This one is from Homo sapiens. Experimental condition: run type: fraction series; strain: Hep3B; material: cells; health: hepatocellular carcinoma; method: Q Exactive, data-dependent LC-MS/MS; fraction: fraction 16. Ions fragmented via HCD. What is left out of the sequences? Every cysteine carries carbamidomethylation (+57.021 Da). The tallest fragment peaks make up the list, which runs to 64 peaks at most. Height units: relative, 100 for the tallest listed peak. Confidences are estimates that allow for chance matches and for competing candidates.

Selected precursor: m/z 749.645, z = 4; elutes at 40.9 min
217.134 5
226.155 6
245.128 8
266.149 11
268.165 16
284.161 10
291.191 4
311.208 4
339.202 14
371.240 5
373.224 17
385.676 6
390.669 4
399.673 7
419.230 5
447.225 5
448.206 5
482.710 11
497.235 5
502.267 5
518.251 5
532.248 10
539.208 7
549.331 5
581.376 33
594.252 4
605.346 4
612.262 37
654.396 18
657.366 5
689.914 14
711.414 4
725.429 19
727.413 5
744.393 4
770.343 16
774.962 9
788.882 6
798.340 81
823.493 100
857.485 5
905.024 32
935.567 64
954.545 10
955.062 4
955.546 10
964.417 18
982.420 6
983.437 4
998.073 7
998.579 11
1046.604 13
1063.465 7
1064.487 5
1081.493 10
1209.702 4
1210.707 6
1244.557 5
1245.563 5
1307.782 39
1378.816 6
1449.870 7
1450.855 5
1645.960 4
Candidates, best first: {"[Acetyl]-M[Oxidation]AVDQDWPSVYPVAAPFKPSAVPLPVR": "90%"}
Modifications: acetylation on the N-terminus and oxidation on M1
Chemical formula: C140H211N33O38S
Bonds covered: 11 of 26
Source protein: Small ribosomal subunit protein mS35 (MRPS35, P82673)
Protein positions: 60-86
Measured neutral mass: 2994.551 Da
Stretches of unproven order: M1-W7, S9-V10, P16-K18, P19-V22, P23-L24, P25-R27
What each peak is:
mz,ion
217.13,internal-PF-CO
226.16,internal-KP
245.13,internal-PF
266.15,internal-PSV-H2O
268.17,internal-PVA
284.16,internal-PSV
291.19,y5++
339.20,internal-PVAA
371.24,y3+
373.22,internal-PFK
447.23,internal-PSVY
549.33,y16+++
581.38,y5+
654.40,y12++
689.91,y13++
725.43,y14++
774.96,y15++
823.49,y16++
905.02,y17++
935.57,y9+
998.07,y19++
998.58,y19++ M+1
1046.60,y20++
1307.78,y12+
1378.82,y13+
1449.87,y14+
1645.96,y16+